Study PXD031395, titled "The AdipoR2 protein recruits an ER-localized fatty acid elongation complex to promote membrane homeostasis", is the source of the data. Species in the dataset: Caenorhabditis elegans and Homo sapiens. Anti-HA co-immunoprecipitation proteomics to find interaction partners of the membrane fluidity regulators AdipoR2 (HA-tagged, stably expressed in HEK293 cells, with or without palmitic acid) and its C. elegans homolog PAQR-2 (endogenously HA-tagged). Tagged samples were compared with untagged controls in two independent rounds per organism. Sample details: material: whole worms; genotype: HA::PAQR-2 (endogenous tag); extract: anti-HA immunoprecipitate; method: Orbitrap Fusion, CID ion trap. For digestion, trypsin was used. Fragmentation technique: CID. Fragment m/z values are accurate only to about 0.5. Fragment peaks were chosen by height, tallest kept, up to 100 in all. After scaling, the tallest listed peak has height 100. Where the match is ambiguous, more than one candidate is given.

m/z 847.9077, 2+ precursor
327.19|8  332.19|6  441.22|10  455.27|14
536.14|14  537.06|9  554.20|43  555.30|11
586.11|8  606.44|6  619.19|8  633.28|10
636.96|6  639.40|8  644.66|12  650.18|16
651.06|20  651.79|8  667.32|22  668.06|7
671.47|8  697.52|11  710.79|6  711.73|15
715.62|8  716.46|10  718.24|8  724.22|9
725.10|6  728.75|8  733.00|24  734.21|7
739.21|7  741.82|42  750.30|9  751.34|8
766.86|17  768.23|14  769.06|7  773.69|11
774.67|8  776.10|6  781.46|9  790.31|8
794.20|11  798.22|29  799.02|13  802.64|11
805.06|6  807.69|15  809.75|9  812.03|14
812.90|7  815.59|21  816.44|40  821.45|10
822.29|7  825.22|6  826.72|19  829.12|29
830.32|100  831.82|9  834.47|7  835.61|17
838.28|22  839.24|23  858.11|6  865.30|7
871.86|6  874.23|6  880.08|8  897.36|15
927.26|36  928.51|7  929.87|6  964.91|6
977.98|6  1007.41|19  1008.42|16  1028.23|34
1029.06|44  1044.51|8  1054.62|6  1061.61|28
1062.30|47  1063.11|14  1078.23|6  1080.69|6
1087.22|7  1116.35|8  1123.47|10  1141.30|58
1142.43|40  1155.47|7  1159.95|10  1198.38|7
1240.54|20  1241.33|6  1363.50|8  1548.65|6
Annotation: b3 at 327.19, y3 at 332.19, b4 or y8-H2O++ at 455.27, y5 at 536.14, b5 at 554.20, b5 isotope at 555.30, a6 at 639.40, y6 at 651.06, b6 at 667.32, y13++ at 741.82, b7-H2O at 750.30, b7 at 768.23, b7 isotope at 769.06, y7 at 798.22, b8 at 897.36, y8 at 927.26, y9 at 1028.23, b9 at 1044.51, y10 at 1141.30, y10 isotope at 1142.43, b11-H2O at 1198.38, y11 at 1240.54, b12 at 1363.50, b14 at 1548.65
Interpretation: VINQVLTEM(ox)DGM(ox)NAK, 0.99
Modifications: oxidation on M9 and oxidation on M12
Chemical formula: C69H119N19O26S2
Explained intensity: 33%
Cleavages seen: 11 of 14
Residues the ladder does not order: V1-I2, G11-M12, N13-A14